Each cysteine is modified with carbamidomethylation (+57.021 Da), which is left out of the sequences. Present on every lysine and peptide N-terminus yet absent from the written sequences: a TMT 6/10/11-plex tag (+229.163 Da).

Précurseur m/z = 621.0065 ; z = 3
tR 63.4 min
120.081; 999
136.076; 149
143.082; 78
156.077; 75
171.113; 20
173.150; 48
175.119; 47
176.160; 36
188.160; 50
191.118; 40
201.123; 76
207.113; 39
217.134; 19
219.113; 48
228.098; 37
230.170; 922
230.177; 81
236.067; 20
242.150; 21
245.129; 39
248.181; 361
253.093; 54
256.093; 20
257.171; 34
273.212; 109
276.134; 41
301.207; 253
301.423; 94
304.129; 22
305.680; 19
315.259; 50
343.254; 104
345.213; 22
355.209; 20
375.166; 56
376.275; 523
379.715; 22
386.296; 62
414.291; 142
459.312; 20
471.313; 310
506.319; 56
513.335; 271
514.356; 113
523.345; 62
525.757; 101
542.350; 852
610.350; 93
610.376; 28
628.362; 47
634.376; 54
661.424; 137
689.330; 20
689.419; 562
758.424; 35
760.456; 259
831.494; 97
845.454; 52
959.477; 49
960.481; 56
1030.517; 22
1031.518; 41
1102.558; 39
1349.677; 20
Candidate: AIGAFAAAD[Dehydrated]SFDHK
Conf.: low
Alternatives: AIGAFAAADSFD[Dehydrated]HK (very low); AIGAFAAADS[Dehydrated]FDHK (very low)
Positional isomers that this scan does not fully resolve.
Protein's organism: Mus musculus
Measured neutral mass: 1859.998 Da
Ions assigned (best match):
m/z 120.081: F immonium
m/z 143.082: int AA
m/z 171.113: int IG
m/z 191.118: int AF-CO
m/z 219.113: int AF
m/z 230.170: whole tag
m/z 242.150: int IGA
m/z 253.093: int DH
m/z 256.093: int AD[Dehydrated]S
m/z 257.171: y2^2
m/z 273.212: a1
m/z 276.134: int GAF
m/z 301.207: b1
m/z 305.680: y3-H2O^2
m/z 376.275: y1
m/z 386.296: a2
m/z 414.291: b2
m/z 471.313: b3
m/z 513.335: y2
m/z 514.356: a4
m/z 542.350: b4
m/z 610.350: y3-H2O
m/z 628.362: y3
m/z 661.424: a5
m/z 689.419: b5
m/z 760.456: b6
m/z 831.494: b7
m/z 959.477: y6
m/z 960.481: y6 isotope
m/z 1030.517: y7

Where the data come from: The sample was taken from Mus musculus. Digest: trypsin. Fragmentation by HCD; spectra measured on Q Exactive HF.